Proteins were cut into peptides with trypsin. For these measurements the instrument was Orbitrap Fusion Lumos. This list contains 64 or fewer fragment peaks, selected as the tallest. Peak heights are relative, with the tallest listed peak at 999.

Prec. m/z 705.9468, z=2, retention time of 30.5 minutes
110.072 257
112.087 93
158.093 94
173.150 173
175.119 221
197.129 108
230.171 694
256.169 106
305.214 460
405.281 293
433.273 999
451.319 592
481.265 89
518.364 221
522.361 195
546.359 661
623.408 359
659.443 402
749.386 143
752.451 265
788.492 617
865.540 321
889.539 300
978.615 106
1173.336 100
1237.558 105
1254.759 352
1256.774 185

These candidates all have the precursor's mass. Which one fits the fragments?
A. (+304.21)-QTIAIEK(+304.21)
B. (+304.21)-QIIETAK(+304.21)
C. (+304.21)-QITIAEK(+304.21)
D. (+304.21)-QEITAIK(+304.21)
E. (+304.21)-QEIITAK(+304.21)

B, sequence (+304.21)-QIIETAK(+304.21). b and y ions matched in the spectrum: 3 for A, 11 for B, 5 for C, 3 for D and 7 for E.

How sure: confident, 99%
Marked peaks:
- 305.214: cleaved tag
- 405.281: a1
- 433.273: b1
- 451.319: y1
- 518.364: a2
- 522.361: y2
- 546.359: b2
- 623.408: y3
- 659.443: b3
- 752.451: y4
- 788.492: b4
- 865.540: y5
- 889.539: b5
- 978.615: y6